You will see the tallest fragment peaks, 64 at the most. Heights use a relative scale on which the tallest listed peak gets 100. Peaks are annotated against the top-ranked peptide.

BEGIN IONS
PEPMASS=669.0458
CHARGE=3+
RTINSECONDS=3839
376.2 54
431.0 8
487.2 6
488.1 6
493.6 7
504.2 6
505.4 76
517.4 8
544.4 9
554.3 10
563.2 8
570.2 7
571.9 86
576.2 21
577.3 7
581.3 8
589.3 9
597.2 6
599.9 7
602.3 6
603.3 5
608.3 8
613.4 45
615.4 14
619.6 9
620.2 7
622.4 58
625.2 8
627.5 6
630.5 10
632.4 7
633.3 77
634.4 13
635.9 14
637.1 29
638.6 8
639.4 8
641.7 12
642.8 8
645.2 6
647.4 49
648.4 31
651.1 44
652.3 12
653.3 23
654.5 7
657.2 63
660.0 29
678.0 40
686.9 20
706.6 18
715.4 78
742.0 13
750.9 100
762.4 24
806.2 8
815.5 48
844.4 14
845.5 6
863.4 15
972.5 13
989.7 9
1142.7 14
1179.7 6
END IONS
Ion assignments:
y1	376.2
y2	505.4
y3	576.2
y4	633.3
y5	762.4
y6	863.4
y7^2+	517.4
y8^2+	581.3
b4	602.3
b6	844.4
b7	972.5
b8	1142.7
b8^2+	571.9
b9^2+	622.4
b10^2+	686.9
b12^2+	750.9
b13^2+	815.5
y2-NH3	488.1
y4-H2O	615.4
b9-H2O^2+	613.4
b10-H2O^2+	678.0
b12-H2O^2+	742.0
b5 or b11^2+	715.4
y3 M+1	577.3
y4 M+1	634.4
First choice: (tmt)-VVSSIEQK(ac)TEGAEK(tmt)
P(correct): 99%
Molecular formula: C81[13C]8H151N19[15N]2O30
Error: +0.5 ppm
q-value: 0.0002
Protein: 14-3-3 protein zeta/delta (YWHAZ, P63104)

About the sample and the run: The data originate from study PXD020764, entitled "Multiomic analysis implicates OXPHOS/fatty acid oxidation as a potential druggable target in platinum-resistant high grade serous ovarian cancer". The biological source of the sample is Homo sapiens. Sample conditions: material: cells; health: high grade serous ovarian cancer; extract: acetyl-lysine peptide enrichment (acetylome); multiplexed conditions: cell line pairs (platinum-sensitive and resistant), carboplatin 8 h, 24 h or vehicle, plus bridge channel. Peptides were generated by digestion with trypsin. Which instrument and fragmentation? Orbitrap Fusion and CID. Fragment m/z values are accurate only to about 0.5.